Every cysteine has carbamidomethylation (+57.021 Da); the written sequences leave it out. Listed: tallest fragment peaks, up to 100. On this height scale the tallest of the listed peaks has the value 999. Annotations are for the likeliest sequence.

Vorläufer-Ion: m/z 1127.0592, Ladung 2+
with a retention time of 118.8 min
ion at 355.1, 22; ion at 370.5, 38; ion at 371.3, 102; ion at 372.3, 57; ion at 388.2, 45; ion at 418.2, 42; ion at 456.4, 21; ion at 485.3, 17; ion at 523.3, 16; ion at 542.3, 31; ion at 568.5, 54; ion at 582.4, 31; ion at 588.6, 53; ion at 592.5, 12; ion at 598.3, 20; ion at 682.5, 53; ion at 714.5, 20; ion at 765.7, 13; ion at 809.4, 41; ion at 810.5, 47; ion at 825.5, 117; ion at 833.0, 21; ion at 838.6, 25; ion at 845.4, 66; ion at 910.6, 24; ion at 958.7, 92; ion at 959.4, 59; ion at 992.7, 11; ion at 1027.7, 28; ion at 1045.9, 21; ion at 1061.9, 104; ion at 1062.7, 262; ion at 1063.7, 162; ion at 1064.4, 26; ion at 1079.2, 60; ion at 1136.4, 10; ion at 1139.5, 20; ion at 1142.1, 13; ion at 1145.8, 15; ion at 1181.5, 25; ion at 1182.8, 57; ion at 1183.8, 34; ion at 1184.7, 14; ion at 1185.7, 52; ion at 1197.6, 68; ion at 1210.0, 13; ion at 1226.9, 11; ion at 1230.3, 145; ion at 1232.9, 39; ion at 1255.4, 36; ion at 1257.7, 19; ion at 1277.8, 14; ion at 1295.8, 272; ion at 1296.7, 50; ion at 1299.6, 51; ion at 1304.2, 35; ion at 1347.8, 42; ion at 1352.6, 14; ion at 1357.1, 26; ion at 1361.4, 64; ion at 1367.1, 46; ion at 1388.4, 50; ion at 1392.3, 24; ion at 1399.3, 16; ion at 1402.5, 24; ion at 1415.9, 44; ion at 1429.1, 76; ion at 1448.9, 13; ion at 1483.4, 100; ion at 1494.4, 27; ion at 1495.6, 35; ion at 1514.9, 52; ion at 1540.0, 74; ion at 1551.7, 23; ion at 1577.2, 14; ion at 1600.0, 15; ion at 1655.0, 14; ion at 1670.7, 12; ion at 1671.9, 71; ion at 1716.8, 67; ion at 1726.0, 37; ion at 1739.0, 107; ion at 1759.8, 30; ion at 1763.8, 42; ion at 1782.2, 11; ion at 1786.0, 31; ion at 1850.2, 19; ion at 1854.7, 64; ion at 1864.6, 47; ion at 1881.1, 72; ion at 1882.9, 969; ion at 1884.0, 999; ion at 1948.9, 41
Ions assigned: 371.3 is y3; 714.5 is y6; 958.7 is y8; 568.5 is b5; 825.5 is b7; 1182.8 is b10; 1295.8 is b11; 1882.9 is b16; 1277.8 is b11-H2O; 1183.8 is b10 isotope; 1296.7 is b11 isotope; 1884.0 is b16 isotope
Leading candidate: [Formyl]-ALEILQEEDLIDEDDIPVR
ID confidence: 0.90
Mods: formylation on the N-terminus | Share of listed intensity explained: 45% | Residues whose order the peaks leave open: A1-L5, Q6-E7, E8-L10, D12-E13, D14-I16, P17-R19

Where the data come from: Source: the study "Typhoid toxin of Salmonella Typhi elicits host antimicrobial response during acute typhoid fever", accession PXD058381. Biological source: Homo sapiens. Conditions of this sample: material: blood plasma, immunodepleted of 14 abundant proteins. Protease: trypsin. Instrument used: LTQ Orbitrap Elite. Fragmentation used: CID. MS2 resolution: low (0.5 m/z tolerance).